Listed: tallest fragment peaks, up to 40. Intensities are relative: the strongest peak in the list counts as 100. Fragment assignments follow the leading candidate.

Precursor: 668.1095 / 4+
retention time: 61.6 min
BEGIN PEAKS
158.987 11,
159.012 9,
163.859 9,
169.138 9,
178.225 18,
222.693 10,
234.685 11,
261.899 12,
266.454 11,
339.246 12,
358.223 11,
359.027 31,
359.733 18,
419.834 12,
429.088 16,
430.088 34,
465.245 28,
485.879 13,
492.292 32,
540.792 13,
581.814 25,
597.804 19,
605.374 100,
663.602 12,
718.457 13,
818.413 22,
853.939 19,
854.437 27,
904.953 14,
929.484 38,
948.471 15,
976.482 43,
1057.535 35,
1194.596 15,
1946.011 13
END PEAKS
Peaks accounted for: 929.484 y8, 465.245 y8++, 1057.535 y10, 1194.596 y11, 597.804 y11++, 818.413 y15++, 853.939 y16++, 976.482 y19++, 492.292 b5, 605.374 b6, 718.457 b7, 359.733 b7++, 663.602 precursor-H2O++++, 854.437 y16++ isotope
Sequence: HGLALLLGSTANDVLHGAPC[+57.0215]DVLAVR
Probability: 90%
Molecular formula: C116H193N35O35S | Theoretical neutral mass: 2668.4119 Da | Mass error: -1.1 ppm | Share of listed intensity explained: 58% | Measured neutral mass: 2668.409 Da

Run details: The digestion used trypsin. Acquisition: HCD on Orbitrap Fusion Lumos.